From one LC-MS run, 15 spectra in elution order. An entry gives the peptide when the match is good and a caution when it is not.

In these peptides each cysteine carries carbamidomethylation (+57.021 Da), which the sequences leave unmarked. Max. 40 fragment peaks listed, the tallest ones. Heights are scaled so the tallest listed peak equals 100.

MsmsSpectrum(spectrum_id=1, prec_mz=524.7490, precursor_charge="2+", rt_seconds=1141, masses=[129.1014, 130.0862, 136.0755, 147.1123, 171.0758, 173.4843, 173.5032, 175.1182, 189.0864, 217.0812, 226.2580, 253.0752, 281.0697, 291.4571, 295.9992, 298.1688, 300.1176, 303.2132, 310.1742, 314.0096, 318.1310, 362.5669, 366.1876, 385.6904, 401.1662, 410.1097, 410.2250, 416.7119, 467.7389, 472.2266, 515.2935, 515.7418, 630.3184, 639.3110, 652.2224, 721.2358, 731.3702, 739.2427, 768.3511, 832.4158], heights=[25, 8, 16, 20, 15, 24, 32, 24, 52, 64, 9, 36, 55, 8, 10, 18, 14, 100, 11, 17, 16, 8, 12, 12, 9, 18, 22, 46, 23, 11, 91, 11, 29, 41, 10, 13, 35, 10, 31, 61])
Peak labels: none made
Best candidate: unassigned

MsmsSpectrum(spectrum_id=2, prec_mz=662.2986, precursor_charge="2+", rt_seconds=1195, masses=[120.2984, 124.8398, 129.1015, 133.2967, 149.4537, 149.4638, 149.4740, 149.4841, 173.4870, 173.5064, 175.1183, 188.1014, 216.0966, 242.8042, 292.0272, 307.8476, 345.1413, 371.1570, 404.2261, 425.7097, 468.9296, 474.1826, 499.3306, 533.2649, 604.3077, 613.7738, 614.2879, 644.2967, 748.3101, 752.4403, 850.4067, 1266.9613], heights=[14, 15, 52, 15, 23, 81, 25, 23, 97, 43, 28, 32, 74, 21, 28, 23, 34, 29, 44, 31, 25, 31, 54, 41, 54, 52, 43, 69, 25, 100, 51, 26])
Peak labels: none made
Best candidate: no peptide assigned

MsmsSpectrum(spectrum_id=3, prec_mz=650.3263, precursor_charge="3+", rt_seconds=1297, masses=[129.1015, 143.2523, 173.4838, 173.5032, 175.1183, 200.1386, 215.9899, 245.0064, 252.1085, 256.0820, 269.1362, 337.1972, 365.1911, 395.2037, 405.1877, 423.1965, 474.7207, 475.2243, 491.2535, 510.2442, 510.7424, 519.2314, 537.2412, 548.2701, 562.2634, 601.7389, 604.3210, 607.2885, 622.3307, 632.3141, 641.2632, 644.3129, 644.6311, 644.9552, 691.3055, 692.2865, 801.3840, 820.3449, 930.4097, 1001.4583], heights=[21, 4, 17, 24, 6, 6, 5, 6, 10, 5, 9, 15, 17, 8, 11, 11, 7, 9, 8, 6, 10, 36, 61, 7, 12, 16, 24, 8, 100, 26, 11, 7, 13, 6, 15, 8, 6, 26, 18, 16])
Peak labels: none made
Best candidate: no confident match

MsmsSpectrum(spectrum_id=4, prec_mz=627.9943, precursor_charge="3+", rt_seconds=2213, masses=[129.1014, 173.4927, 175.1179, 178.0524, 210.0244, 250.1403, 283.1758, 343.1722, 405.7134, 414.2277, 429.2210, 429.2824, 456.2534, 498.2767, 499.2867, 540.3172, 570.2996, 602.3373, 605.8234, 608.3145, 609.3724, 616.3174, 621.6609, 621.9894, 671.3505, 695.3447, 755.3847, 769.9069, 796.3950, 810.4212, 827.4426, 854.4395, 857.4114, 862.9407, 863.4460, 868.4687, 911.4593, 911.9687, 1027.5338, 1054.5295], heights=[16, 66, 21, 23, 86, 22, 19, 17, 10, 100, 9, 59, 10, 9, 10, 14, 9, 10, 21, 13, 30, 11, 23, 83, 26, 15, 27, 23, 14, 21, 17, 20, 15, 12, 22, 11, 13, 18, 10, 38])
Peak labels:
  175.12 y1
  343.17 b3
  405.71 y7-NH3 2+
  414.23 y7 2+
  456.25 b4
  498.28 y4-NH3
  570.30 b5
  602.34 y5
  621.66 parent-H2O 3+
  621.99 parent-NH3 3+
  755.38 b7
  769.91 y14 2+
  810.42 y7-NH3
  827.44 y7
  862.94 y16 2+
  863.45 y16 2+ isotope
  868.47 b8
  1054.53 b10
Best candidate: RADLNQGIGEPQSPSRR selected as M+1 - 0.90
Monoisotopic mass: 1879.9613 Da; Backbone bonds with an ion: 9 of 16

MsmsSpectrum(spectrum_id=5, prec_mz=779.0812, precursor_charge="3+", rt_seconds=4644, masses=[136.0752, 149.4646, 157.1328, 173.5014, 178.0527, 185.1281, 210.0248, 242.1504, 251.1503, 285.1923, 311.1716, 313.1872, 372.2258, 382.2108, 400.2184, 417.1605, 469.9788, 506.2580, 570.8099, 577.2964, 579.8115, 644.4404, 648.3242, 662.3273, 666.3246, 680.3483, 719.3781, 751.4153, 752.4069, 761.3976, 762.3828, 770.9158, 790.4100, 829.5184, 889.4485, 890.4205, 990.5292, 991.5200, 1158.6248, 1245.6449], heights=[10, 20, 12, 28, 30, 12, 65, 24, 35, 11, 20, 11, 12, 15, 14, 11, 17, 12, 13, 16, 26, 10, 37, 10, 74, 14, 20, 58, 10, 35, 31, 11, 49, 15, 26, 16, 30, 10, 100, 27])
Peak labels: none made
Best candidate: no confident match

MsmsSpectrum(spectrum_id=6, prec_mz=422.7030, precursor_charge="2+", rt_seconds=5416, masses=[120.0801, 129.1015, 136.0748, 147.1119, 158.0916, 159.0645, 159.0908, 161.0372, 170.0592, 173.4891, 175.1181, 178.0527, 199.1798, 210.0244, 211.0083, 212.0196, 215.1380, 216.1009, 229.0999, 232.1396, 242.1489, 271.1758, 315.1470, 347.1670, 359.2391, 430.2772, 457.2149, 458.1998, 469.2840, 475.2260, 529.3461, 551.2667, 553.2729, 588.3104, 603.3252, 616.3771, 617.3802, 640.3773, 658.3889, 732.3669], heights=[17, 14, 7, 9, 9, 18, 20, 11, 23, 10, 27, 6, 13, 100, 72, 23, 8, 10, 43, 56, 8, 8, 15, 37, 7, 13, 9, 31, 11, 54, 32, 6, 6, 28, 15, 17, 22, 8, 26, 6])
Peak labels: none made
Best candidate: unknown

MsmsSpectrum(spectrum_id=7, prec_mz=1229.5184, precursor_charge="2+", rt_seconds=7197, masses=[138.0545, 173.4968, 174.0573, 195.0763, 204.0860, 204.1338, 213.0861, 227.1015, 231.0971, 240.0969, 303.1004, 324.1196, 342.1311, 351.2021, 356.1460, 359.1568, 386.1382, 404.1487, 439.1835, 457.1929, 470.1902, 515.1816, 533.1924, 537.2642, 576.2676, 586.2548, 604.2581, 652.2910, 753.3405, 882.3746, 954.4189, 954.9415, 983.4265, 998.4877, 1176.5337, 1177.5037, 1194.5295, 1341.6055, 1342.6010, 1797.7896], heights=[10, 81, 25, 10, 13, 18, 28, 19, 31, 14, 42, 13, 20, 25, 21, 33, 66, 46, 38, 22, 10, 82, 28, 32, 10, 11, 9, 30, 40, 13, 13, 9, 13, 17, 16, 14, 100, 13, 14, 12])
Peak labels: none made
Best candidate: no confident match

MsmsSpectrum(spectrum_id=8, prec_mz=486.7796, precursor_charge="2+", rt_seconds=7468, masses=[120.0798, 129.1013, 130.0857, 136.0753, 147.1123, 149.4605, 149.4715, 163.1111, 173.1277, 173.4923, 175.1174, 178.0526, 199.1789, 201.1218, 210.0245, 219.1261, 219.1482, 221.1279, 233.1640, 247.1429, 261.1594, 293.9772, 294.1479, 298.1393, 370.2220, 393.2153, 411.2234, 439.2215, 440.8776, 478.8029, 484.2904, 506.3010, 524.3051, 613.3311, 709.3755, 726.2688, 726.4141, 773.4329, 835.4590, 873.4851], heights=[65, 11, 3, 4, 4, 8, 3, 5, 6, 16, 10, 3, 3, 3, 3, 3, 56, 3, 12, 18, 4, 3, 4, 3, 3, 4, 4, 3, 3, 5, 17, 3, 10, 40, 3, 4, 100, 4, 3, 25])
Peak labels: none made
Best candidate: none found

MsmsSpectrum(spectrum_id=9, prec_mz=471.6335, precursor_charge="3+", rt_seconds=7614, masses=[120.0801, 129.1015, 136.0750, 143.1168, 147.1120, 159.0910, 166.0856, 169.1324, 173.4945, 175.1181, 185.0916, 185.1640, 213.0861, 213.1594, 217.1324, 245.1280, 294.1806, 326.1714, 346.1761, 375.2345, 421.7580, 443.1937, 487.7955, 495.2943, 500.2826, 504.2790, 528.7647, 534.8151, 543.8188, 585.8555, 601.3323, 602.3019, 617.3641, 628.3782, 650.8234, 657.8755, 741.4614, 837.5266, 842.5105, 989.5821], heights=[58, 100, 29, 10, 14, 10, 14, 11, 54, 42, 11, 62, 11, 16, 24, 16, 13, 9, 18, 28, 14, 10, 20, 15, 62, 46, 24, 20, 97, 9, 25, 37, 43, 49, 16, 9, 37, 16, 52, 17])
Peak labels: none made
Best candidate: no peptide assigned
A peptide near this m/z would explain some peaks: VLDPFTIKPLDR/3 at m/z 471.94, with y1 175.12, b2 213.16, y4 500.28, y5 628.38, y6 741.46, y7 842.51, y8 989.58

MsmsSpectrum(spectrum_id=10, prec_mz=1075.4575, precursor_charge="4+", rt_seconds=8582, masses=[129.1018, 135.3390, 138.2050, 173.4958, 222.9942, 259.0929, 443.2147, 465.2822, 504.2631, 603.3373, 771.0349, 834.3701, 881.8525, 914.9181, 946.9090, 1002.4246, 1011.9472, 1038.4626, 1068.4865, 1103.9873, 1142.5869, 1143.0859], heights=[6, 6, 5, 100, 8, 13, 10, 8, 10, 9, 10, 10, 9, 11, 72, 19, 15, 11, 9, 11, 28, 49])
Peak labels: none made
Best candidate: unknown

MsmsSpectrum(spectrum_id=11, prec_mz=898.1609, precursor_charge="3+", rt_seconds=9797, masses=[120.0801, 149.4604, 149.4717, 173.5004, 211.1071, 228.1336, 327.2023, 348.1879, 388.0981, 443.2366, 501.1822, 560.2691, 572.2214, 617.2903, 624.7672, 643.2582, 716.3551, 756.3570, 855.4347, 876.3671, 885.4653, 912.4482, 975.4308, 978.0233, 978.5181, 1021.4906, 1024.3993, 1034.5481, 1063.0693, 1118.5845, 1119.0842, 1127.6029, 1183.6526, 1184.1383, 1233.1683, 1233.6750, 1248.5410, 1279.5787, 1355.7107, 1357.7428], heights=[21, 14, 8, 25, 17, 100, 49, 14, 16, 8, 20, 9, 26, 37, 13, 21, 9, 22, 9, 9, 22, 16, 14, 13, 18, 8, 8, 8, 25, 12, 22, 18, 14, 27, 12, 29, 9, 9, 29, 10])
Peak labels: none made
Best candidate: none found

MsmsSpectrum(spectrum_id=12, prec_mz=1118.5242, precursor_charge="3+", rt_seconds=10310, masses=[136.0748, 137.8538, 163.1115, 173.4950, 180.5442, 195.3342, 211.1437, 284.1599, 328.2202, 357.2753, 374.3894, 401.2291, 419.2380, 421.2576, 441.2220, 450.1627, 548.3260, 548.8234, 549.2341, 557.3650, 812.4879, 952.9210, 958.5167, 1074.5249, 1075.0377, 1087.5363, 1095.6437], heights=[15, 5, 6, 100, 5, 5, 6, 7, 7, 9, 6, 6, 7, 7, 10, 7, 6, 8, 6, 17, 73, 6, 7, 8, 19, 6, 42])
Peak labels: none made
Best candidate: no reliable match

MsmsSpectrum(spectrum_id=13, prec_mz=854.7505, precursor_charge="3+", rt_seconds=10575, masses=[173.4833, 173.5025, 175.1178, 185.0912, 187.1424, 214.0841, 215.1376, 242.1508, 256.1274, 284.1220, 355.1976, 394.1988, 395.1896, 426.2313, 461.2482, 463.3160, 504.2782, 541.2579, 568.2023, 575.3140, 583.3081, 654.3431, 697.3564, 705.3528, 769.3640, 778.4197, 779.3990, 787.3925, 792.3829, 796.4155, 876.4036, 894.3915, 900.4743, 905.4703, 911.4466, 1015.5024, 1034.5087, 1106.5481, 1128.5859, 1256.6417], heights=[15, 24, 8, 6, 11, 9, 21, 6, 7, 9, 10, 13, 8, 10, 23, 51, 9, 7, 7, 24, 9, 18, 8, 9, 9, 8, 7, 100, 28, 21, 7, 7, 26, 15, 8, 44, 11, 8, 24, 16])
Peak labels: none made
Best candidate: no confident match
A peptide near this m/z would explain some peaks: TLLPLLLESSTESAAEISSNSLER/3 at m/z 854.12, with y1 175.12, b2 215.14, y4 504.28, y6 705.35, y7 792.38, y8 905.47, y9 1034.51

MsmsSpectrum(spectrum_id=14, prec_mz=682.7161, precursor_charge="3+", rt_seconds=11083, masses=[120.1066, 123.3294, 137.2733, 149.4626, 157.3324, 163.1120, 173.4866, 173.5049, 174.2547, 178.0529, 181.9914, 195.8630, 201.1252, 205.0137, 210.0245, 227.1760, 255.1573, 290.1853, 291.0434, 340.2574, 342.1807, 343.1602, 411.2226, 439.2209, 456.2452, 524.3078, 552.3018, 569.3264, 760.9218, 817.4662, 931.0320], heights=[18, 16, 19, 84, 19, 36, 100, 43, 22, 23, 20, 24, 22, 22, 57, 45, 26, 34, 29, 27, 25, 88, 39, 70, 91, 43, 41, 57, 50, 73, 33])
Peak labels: none made
Best candidate: not identified

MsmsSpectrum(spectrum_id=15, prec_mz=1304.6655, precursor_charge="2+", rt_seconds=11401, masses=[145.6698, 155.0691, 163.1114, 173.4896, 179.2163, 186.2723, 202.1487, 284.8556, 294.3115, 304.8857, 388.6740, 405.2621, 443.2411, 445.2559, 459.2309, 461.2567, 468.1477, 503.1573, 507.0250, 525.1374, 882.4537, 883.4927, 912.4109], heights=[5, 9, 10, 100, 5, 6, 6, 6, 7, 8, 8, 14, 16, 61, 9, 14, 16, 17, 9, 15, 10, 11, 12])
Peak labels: none made
Best candidate: unknown

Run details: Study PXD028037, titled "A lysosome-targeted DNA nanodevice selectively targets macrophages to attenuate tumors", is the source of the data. Sample source (organism): Mus musculus. Digestion was done with trypsin. Instrument: Orbitrap Fusion Lumos, HCD.